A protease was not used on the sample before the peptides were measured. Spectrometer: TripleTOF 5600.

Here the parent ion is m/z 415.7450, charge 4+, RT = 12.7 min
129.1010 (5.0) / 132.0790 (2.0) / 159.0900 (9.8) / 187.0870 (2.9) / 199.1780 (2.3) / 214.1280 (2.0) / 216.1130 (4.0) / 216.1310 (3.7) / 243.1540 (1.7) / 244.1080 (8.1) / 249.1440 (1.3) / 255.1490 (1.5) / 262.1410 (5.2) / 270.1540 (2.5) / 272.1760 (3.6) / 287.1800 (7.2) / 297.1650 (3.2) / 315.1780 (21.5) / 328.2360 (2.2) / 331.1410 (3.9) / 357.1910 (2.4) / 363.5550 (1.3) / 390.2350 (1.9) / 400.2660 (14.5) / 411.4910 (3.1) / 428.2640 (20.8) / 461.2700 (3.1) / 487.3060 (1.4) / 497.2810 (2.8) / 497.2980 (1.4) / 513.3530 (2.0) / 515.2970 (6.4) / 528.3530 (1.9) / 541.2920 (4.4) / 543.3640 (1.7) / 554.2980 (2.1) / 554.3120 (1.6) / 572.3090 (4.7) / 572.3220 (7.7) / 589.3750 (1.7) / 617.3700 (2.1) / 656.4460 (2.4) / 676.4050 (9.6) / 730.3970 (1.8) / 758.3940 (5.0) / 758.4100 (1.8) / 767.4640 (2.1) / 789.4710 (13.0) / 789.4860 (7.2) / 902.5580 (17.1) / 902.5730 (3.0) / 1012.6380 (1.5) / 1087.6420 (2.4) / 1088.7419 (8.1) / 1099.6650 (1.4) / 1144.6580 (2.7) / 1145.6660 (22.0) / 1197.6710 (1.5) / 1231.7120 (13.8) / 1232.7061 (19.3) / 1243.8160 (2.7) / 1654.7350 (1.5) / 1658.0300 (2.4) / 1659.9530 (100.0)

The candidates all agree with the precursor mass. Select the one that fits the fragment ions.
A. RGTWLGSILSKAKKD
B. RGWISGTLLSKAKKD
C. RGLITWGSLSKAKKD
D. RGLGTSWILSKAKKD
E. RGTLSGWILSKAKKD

E. Compare the matched b and y ions: 10 for A, 9 for B, 7 for C, 12 for D and 16 for E.

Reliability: very strong, 99%
Matched peaks: imm W (159.0900) | b2 (214.1280) | int. GW-CO (216.1130) | int. SK (216.1310) | int. GW (244.1080) | b5-H2O++ (249.1440) | y2 (262.1410) | a3 (287.1800) | b3-H2O (297.1650) | b3 (315.1780) | int. KAK (328.2360) | int. SGW (331.1410) | int. GWI (357.1910) | y9+++ (363.5550) | y3 (390.2350) | a4 (400.2660) | prec-NH3++++ (411.4910) | b4 (428.2640) | y4 (461.2700) | a5 (487.3060) | b5-H2O (497.2810) | b5 (515.2970) | b6-H2O (554.2980) | b6 (572.3090) | y5 (589.3750) | y6 (676.4050) | a7 (730.3970) | b7 (758.3940) | y7 (789.4860) | y8 (902.5730) | y10 (1145.6660) | y11 (1232.7061) | prec (1659.9530)